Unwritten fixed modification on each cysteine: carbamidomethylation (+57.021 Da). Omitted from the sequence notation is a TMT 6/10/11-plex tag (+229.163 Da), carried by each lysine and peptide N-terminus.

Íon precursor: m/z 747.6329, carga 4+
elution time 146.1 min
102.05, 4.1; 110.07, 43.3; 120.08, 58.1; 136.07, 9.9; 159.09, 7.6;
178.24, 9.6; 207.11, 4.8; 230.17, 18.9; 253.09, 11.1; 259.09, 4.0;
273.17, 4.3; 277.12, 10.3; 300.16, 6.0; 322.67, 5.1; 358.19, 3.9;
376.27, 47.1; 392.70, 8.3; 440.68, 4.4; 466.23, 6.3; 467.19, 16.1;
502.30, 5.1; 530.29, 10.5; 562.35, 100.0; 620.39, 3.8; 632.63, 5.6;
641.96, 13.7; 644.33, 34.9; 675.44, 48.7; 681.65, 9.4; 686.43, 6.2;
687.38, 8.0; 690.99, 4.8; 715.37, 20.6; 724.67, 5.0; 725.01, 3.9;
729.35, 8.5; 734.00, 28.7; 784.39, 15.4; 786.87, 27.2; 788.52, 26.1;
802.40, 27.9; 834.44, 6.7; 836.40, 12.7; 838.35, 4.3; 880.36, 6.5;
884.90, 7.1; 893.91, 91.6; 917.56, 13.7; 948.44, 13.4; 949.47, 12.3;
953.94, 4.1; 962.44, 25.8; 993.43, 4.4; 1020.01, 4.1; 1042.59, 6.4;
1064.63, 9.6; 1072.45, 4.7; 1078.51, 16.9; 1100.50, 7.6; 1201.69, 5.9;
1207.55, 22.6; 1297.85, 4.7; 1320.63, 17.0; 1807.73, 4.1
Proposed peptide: GGWNASFEELHDVDHFEIIWK, probability 99%
Modifications: only the fixed ones; Matched intensity: 86%; Source protein: BD-FAE-like domain-containing protein (AFMID, A0ABI7ZWC9); Position in protein: 303-323; Taxon: Felis catus
Marked peaks:
immonium E	102.05
immonium H	110.07
immonium F	120.08
immonium W	159.09
intact tag	230.17
int(HD)	253.09
int(EE)	259.09
y2-NH3²⁺	273.17
int(FE)	277.12
y1	376.27
int(HDVD)	467.19
a3	502.30
b3	530.29
y2	562.35
b15³⁺	641.96
b4	644.33
y3	675.44
a5	687.38
b16³⁺	690.99
b5	715.37
b11²⁺	729.35
b17³⁺	734.00
b6-H2O	784.39
b12²⁺	786.87
y4	788.52
b6	802.40
y11²⁺	834.44
b13²⁺	836.40
b14-H2O²⁺	884.90
b14²⁺	893.91
y5	917.56
b7	949.47
b15²⁺	962.44
y14²⁺	1020.01
y6	1064.63
b8	1078.51
b17²⁺	1100.50
y7	1201.69
b9	1207.55
b10	1320.63

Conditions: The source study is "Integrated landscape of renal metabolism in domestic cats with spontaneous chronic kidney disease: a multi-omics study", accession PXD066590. The analysed material came from Felis catus. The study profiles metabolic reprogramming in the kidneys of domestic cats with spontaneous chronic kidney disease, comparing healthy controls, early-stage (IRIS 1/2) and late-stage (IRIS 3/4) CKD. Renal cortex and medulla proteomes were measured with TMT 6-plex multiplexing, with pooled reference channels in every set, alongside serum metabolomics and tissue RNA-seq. Conditions of this sample: material: kidney cortex. Digestion was done with trypsin. Mass spectrometer used: Orbitrap Fusion Lumos.